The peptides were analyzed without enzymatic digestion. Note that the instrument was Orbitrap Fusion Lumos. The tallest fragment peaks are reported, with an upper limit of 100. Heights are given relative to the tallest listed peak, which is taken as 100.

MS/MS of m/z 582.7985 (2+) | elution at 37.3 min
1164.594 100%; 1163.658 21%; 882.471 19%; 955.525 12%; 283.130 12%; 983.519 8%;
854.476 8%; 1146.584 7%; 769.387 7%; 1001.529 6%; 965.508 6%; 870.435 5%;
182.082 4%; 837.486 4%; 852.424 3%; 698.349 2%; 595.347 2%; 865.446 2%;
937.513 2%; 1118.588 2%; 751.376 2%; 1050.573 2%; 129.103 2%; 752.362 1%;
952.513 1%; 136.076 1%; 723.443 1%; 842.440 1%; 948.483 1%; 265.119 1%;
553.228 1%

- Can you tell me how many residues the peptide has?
  Residues: 10.

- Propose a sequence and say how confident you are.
  - [Gln->pyro-Glu]-QTDNKKAITY, probability 99%

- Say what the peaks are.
  immonium Y 136.076
y1 182.082
y2-H2O 265.119
y2 283.130
b5-NH3 553.228
y5 595.347
b6 698.349
y6 723.443
b7-H2O 751.376
b7-NH3 752.362
b7 769.387
y7 837.486
a8 854.476
b8-NH3 865.446
b8 882.471
y8 952.513
a9 955.525
b9-H2O 965.508
b9 983.519
parent 1164.594